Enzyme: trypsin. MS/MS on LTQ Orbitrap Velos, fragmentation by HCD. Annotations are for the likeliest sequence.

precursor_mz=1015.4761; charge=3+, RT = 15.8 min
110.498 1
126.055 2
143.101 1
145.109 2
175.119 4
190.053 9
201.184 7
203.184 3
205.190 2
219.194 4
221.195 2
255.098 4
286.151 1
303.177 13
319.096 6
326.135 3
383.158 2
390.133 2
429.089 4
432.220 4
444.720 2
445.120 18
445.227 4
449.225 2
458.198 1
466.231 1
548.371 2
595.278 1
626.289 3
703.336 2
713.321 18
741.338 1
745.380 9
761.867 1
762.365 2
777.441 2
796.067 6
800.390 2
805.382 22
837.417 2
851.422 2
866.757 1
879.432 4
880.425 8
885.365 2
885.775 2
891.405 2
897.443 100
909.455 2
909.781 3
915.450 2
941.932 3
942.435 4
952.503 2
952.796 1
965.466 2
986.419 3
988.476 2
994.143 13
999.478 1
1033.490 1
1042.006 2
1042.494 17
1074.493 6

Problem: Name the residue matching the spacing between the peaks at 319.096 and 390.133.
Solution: They sit 71.037 apart, and that matches alanine (A) (residue mass 71.037).

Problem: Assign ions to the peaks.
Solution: 175.12 (y1 +R), 303.18 (y2 +Q), 432.22 (y3 +E), 703.34 (y6 +AAE), 800.39 (y7 +P), 897.44 (y8 +P), 449.23 (y8++), 805.38 (y15++), 891.41 (y17++ +GD), 941.93 (y18++ +T), 885.78 (y23+++), 909.46 (y24+++ +A), 190.05 (b1 +(ac)-M(ox)), 319.10 (b2 +E), 390.13 (b3 +A), 1074.49 (b18++), 286.15 (y2-NH3), 879.43 (y8-H2O), 255.10 (b2-CH4SO), 326.14 (b3-CH4SO), 383.16 (b4-CH4SO), 994.14 (p-CH4SO+++), 458.20 (internal GRED), 466.23 (internal PPAAE), 595.28 (internal PPAAEE), 626.29 (internal PAGRED), 909.78 (y24+++ M+1), 942.44 (y18++ M+1)

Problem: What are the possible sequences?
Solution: (ac)-M(ox)EAGPDAK(itraq8)TGDSPAGREDPPAAEEQR
Certainty: confident